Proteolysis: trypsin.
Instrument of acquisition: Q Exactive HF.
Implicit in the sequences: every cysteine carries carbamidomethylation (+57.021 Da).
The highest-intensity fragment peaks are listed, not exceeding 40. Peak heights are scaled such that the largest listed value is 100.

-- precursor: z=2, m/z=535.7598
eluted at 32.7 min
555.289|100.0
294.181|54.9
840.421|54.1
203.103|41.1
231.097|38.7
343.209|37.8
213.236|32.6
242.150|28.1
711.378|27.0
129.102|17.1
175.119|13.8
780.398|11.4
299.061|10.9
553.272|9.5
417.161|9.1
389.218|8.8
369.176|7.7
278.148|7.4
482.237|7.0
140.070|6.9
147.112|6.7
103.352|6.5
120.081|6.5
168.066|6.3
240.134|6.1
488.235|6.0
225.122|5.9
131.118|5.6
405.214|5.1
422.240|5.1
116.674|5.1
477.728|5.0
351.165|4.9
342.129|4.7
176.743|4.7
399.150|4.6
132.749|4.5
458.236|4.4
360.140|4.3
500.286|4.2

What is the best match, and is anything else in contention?
TEEGVPDAPR, confident, 99%

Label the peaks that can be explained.
175.12 = y1; 203.10 = a2; 231.10 = b2; 278.15 = y5^2; 342.13 = b3-18; 343.21 = y3; 360.14 = b3; 369.18 = internal GVPD; 399.15 = b4-18; 417.16 = b4; 458.24 = y4; 555.29 = y5; 711.38 = y7; 840.42 = y8

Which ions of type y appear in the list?
y1, y3, y4, y5, y7 and y8.

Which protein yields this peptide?
Protein sidekick-1 (SDK1, A0A2B4RTV5), residues 844 to 853.

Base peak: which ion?
The signal at m/z 555.289 corresponds to y5, namely the last 5 residues (PDAPR), charge 1+.

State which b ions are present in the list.
b2, b3 and b4.